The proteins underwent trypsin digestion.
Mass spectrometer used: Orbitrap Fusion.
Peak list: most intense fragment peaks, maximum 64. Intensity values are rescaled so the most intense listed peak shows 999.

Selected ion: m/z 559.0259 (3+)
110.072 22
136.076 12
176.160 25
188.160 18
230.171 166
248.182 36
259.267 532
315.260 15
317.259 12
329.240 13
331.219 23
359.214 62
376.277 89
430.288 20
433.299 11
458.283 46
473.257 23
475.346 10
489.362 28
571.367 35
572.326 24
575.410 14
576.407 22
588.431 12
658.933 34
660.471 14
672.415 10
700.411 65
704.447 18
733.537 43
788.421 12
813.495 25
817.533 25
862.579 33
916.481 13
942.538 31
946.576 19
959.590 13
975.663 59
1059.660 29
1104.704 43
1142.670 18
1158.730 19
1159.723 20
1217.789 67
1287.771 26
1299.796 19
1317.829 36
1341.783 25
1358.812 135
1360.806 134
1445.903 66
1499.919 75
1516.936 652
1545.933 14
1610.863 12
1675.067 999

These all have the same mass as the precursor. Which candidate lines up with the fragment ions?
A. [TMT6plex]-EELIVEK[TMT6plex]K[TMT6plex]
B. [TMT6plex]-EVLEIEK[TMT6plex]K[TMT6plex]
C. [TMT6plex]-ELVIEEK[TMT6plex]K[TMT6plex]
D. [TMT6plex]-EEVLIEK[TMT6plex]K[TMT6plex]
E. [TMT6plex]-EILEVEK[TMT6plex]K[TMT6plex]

The answer is [TMT6plex]-EVLEIEK[TMT6plex]K[TMT6plex], option B.

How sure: near certain, 99%
Explained peaks: 230.171 [intact tag], 331.219 [a1], 359.214 [b1], 376.277 [y1], 430.288 [a2], 458.283 [b2], 571.367 [b3], 658.933 [y7(2+)], 672.415 [a4], 700.411 [b4], 733.537 [y2], 813.495 [b5], 862.579 [y3], 942.538 [b6], 975.663 [y4], 1104.704 [y5], 1217.789 [y6], 1299.796 [b7], 1675.067 [precursor]